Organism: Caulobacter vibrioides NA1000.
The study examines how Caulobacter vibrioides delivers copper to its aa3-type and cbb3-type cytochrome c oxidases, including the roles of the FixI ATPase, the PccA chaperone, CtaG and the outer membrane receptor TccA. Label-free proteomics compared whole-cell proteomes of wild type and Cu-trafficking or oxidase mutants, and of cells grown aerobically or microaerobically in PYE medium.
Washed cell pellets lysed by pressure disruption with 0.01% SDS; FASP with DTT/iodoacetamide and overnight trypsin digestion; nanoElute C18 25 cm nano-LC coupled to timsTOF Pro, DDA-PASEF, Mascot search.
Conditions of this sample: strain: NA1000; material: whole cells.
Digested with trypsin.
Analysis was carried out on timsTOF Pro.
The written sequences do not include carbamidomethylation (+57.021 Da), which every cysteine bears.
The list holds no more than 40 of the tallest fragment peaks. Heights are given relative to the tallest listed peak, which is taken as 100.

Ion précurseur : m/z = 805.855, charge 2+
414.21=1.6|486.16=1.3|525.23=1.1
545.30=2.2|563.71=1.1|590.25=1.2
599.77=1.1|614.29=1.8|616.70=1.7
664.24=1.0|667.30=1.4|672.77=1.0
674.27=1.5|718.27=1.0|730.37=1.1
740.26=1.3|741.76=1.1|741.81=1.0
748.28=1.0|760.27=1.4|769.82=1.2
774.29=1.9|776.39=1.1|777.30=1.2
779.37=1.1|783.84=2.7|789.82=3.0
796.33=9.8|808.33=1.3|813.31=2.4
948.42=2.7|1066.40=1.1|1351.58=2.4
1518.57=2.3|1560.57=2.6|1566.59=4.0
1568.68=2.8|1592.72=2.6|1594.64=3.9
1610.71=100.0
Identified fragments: [(545.30, "y_4"), (948.42, "y_7"), (590.25, "y_9^2"), (1351.58, "y_11"), (741.81, "y_12^2"), (1066.40, "b_9"), (414.21, "b_4-18"), (1610.71, "parent")]
Peptide matches:
1) KMATACQCDQELR (confidence 90%)
Elemental formula: C62H107N21O23S3 | From protein: Transcription initiation protein (CCNA_02311, A0A0H3C9H9) | Location: 92-104 | Taxon: Caulobacter vibrioides | Precursor neutral mass: 1609.695 Da | Residues the ladder does not order: A3-T4, A5-C6, Q7-D9, Q10-R13